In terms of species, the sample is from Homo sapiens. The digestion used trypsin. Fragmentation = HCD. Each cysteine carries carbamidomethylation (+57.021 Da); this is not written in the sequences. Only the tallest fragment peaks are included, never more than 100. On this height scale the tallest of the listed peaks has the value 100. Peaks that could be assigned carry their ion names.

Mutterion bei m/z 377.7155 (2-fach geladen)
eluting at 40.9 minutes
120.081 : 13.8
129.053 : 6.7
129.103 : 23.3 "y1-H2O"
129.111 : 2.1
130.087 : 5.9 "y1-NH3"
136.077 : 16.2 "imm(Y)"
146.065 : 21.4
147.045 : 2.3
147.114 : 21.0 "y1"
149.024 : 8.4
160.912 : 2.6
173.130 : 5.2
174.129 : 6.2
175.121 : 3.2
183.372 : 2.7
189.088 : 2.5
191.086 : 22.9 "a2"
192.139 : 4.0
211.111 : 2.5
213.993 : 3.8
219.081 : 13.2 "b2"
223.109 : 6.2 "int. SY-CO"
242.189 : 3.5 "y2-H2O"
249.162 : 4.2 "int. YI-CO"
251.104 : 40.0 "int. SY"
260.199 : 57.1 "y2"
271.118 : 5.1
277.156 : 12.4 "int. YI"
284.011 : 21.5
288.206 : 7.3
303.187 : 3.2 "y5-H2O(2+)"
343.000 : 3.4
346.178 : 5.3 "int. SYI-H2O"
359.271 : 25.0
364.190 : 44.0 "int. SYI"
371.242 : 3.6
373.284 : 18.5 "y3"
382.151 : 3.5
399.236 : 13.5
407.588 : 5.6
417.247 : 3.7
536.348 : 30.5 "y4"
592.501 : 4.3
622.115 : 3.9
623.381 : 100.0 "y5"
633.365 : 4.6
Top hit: MSYILK
Certainty: 99%
Modifications: none
Chemical formula: C35H59N7O9S
Precursor error: +9.2 ppm
Intensity explained: 69%
Backbone bonds with an ion: 5 of 5
Source protein: Rho guanine nucleotide exchange factor 6 (ARHGEF6, Q15052)
Taxon: Homo sapiens
Neutral mass: 753.416 Da
Order not shown by the fragments: none